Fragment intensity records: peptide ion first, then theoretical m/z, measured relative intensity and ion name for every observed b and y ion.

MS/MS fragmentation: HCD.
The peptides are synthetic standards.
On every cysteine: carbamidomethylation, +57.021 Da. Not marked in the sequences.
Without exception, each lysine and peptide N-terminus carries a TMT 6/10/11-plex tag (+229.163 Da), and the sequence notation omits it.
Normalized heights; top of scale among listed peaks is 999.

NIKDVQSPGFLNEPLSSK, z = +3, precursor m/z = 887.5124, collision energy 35
344.21 110 b1
376.28 250 y1
380.74 40 y5 2+
407.78 40 b3 2+
457.30 60 b2
463.31 210 y2
465.29 639 b4 2+
514.83 130 b5 2+
550.34 450 y3
578.86 370 b6 2+
622.37 320 b7 2+
663.42 140 y4
670.90 30 b8 2+
699.41 450 b9 2+
709.40 10 y11 2+
752.91 10 y12 2+
760.48 999 y5
772.95 290 b10 2+
814.56 50 b3
829.49 120 b11 2+
866.48 20 y14 2+
886.51 150 b12 2+
889.52 150 y6
929.58 300 b4
951.03 60 b13 2+
1003.56 210 y7
1028.65 110 b5
1099.61 30 b16 2+
1102.62 10 y16 2+
1116.65 100 y8
1156.71 200 b6
1243.74 170 b7
1263.71 30 y9
1320.74 30 y10
1397.82 40 b9
1417.79 90 y11
1504.82 40 y12
1544.88 40 b10
1657.97 20 b11

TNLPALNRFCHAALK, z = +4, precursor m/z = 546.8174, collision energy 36
245.18 30 y2 2+
331.22 50 b1
376.28 549 y1
384.75 30 y5 2+
445.26 549 b2
486.94 10 y10 3+
489.36 619 y2
510.62 20 y11 3+
518.61 240 b11 3+
542.29 140 b12 3+
542.97 100 y12 3+
555.34 90 b8 2+
558.34 500 b3
560.40 779 y3
565.97 70 b13 3+
616.35 20 y8 2+
628.87 110 b9 2+
631.43 310 y4
655.40 30 b4
673.37 100 y9 2+
708.88 999 b10 2+
726.43 120 b5
729.91 130 y10 2+
765.43 190 y11 2+
768.49 20 y5
777.41 250 b11 2+
812.93 20 b12 2+
813.96 330 y12 2+
839.52 10 b6
848.45 40 b13 2+
928.52 10 y6
1075.59 10 y7

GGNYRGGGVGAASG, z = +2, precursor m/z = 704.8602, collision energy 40
163.07 960 y2
234.11 192 y3
287.19 192 b1
305.15 26 y4
344.21 141 b2
362.17 38 y5
446.24 51 b7 2+
458.26 500 b3
461.24 64 y6
474.75 205 b8 2+
524.28 115 b9 2+
552.79 768 b10 2+
575.28 38 y8
588.31 999 b11 2+
621.32 384 b4
623.83 500 b12 2+
632.30 51 y9
667.34 141 b13 2+
777.42 38 b5
788.40 90 y10
948.48 64 b8
951.46 115 y11
1047.55 51 b9
1065.51 64 y12
1104.57 90 b10
1122.53 128 y13
1175.61 77 b11

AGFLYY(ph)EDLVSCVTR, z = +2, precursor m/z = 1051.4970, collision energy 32
175.12 360 y1
276.17 100 y2
301.21 529 b1
358.23 330 b2
375.24 90 y3
505.30 639 b3
535.27 130 y4
618.38 549 b4
622.30 410 y5
721.37 160 y6
781.44 320 b5
834.45 999 y7
949.48 190 y8
1024.47 120 b6
1078.52 110 y9
1153.52 80 b7
1268.54 599 b8
1321.55 140 y10
1381.63 170 b9
1480.70 220 b10
1484.61 270 y11
1597.70 210 y12
1744.77 40 y13
1801.79 150 y14
1927.88 40 b14

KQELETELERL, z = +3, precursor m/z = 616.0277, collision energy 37
132.10 70 y1
288.20 380 y2
294.22 230 b1 2+
358.25 190 b2 2+
417.25 190 y3
422.77 889 b3 2+
479.31 280 b4 2+
530.33 390 y4
543.83 589 b5 2+
587.43 80 b1
594.36 340 b6 2+
658.88 999 b7 2+
659.37 989 y5
715.42 230 b8 2+
760.42 220 y6
779.94 300 b9 2+
889.46 200 y7
1002.55 110 y8
1131.59 50 y9
1259.65 60 y10

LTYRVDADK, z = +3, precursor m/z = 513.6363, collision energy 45
343.25 629 b1
376.28 999 y1
382.24 310 b4 2+
431.77 30 b5 2+
444.30 959 b2
466.77 30 y6 2+
489.28 490 b6 2+
491.30 320 y2
524.80 40 b7 2+
548.30 40 y7 2+
562.34 619 y3
582.32 210 b8 2+
598.83 70 y8 2+
607.37 360 b3
677.37 430 y4
776.44 210 y5
977.56 40 b6
1163.63 30 b8

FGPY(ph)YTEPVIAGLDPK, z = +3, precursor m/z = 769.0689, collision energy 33
237.17 30 y2 2+
376.28 90 y1
377.24 20 b1
415.25 10 y6 2+
434.26 30 b2
473.33 999 y2
569.86 30 y9 2+
588.36 160 y3
701.44 50 y4
758.46 230 y5
774.34 60 b4
829.50 130 y6
937.41 80 b5
942.58 40 y7
1038.45 40 b6
1138.70 10 y9
1167.50 400 b7
1363.62 70 b9
1476.70 10 b10

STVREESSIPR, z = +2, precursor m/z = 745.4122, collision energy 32
175.12 759 y1
272.17 729 y2
317.20 120 b1
517.32 170 b3
553.29 330 b8 2+
559.32 889 y5
609.83 410 b9 2+
658.36 350 b10 2+
688.36 330 y6
802.46 300 b5
817.41 400 y7
931.50 739 b6
1105.57 350 b8
1173.62 150 y10
1218.65 999 b9
1315.71 649 b10

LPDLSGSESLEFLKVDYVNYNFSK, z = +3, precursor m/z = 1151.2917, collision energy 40
343.25 999 b1
376.28 509 y1
463.31 380 y2
555.33 679 b3
610.38 230 y3
668.42 200 b4
724.42 250 y4
755.45 80 b5
812.47 80 b6
887.48 210 y5
974.55 120 y12 2+
988.06 130 b14 2+
1001.53 270 y6
1028.55 70 b8
1095.11 140 b16 2+
1100.59 140 y7
1115.58 80 b9
1263.66 210 y8
1357.70 120 b11
1378.68 80 y9
1477.75 70 y10

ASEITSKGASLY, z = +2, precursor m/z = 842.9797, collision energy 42
182.08 30 y1
301.21 320 b1
388.24 230 b2
517.28 999 b3
588.36 90 b7 2+
616.87 140 b8 2+
630.37 440 b4
652.38 110 b9 2+
695.90 130 b10 2+
731.41 280 b5
818.45 170 b6
867.51 90 y6
954.55 100 y7
1055.59 130 y8
1168.68 50 y9
1384.75 30 y11

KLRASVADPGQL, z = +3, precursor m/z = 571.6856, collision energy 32
132.10 50 y1
260.16 30 y2
414.23 60 y4
557.38 20 b6 2+
592.90 70 b7 2+
650.41 999 b8 2+
698.94 30 b9 2+
727.45 310 b10 2+
791.48 80 b11 2+

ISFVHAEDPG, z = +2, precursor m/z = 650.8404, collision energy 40
173.09 390 y2
288.12 50 y3
343.25 100 b1
407.24 320 b5 2+
430.29 200 b2
442.76 70 b6 2+
507.28 40 b7 2+
564.80 50 b8 2+
577.35 689 b3
676.42 999 b4
813.48 60 b5
884.52 20 b6

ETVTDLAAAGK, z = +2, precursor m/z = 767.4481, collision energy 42
359.21 769 b1
376.28 240 y1
433.30 440 y2
460.26 669 b2
488.29 10 y8 2+
504.33 360 y3
559.33 290 b3
575.37 320 y4
646.41 230 y5
660.38 130 b4
759.49 200 y6
775.40 999 b5
874.52 60 y7
888.49 250 b6
959.52 230 b7
975.57 70 y8
1030.56 90 b8
1074.64 20 y9
1101.60 40 b9
1158.62 10 b10
1175.68 20 y10

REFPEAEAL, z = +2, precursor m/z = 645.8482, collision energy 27
132.10 90 y1
203.14 190 y2
332.18 20 y3
380.22 30 b4 2+
386.27 40 b1
444.74 270 b5 2+
480.26 110 b6 2+
515.31 80 b2
544.78 999 b7 2+
580.30 959 b8 2+
629.31 80 y6
662.38 110 b3
776.38 60 y7
888.48 60 b5
959.51 40 b6
1088.56 120 b7
1159.59 30 b8